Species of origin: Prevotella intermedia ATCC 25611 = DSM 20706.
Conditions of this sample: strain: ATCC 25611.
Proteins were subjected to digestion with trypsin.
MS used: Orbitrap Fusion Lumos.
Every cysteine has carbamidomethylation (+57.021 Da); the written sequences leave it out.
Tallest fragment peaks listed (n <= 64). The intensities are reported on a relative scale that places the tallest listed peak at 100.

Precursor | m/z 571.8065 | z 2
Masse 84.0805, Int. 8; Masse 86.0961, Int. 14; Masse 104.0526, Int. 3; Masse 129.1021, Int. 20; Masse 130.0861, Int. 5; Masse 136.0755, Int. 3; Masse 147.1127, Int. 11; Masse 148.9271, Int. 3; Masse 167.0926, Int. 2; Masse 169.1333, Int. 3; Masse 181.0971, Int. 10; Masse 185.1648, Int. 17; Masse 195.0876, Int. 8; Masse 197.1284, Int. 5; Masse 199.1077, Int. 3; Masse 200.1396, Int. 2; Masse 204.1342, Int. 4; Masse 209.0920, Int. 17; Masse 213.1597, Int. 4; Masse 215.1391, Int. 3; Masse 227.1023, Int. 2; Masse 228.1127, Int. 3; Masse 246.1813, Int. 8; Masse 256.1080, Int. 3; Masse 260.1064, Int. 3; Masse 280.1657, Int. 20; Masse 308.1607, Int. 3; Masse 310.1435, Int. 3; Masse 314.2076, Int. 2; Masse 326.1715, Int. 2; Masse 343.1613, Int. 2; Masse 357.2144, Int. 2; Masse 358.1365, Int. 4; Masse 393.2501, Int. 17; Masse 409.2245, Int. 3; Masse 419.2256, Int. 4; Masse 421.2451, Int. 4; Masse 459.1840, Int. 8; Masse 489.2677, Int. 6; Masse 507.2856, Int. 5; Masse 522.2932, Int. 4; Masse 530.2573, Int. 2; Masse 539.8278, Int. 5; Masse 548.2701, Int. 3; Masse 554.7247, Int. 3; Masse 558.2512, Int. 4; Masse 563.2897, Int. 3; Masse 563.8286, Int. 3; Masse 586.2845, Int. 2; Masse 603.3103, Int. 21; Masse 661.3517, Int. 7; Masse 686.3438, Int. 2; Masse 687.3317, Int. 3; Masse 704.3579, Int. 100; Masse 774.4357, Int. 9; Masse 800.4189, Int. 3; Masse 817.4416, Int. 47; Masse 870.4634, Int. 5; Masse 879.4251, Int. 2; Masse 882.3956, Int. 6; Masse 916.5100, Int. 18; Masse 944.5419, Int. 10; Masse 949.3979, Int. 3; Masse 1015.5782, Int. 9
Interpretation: EPVITNNEVK, near certain, 99%
Monoisotopic mass: 1141.5979 Da
Precursor mass error: +0.5 ppm
Explained intensity: 71%
Bond coverage: 8 of 9
Precursor neutral mass: 1141.598 Da
Marked peaks: imm(K-NH3) 84.0805, imm(L/I) 86.0961, y1-H2O 129.1021, y1-NH3 130.0861, y1 147.1127, internal PV-CO 169.1333, internal VI-CO 185.1648, internal PV 197.1284, a2 199.1077, b2-H2O 209.0920, internal VI 213.1597, internal IT 215.1391, b2 227.1023, y2 246.1813, b3-H2O 308.1607, internal VIT 314.2076, b3 326.1715, internal NEV 343.1613, y3-H2O 357.2144, internal NNE 358.1365, y7++ 409.2245, b4-H2O 421.2451, internal TNNE 459.1840, y4 489.2677, y9++ 507.2856, b5-H2O 522.2932, precursor-NH3++ 563.2897, y5-NH3 586.2845, y5 603.3103, y6-H2O 686.3438, y6-NH3 687.3317, y6 704.3579, y7-NH3 800.4189, y7 817.4416, b8-H2O 879.4251, y8 916.5100
Probably co-isolated: KAGIILESQGK/2 at m/z 572.34, with b2 200.1396, y2 204.1342, y4 419.2256, y5 548.2701, y6 661.3517, y7 774.4357, y9 944.5419, y10 1015.5782